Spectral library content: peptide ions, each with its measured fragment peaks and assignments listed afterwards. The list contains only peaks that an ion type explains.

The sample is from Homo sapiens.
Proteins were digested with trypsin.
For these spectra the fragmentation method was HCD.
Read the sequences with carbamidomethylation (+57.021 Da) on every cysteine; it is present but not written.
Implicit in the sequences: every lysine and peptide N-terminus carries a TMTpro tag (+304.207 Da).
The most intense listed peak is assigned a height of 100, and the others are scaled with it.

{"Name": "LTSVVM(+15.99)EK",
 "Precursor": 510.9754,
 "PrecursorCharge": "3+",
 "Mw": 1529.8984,
 "msms": [[247.112, 9.7, "int(VM(+15.99))"], [305.214, 19.7, "tag ion"], [418.298, 28.9, "b1"], [451.320, 89.1, "y1"], [501.336, 15.7, "b2-18"], [519.348, 18.1, "b2"], [578.381, 11.2, "a3"], [580.362, 81.5, "y2"], [588.367, 67.0, "b3-18"], [606.377, 100.0, "b3"], [663.400, 46.9, "y3-64"], [677.450, 29.2, "a4"], [687.435, 28.7, "b4-18"], [705.444, 87.5, "b4"], [727.400, 17.5, "y3"], [804.509, 17.2, "b5"]]}
Probability correct: 0.99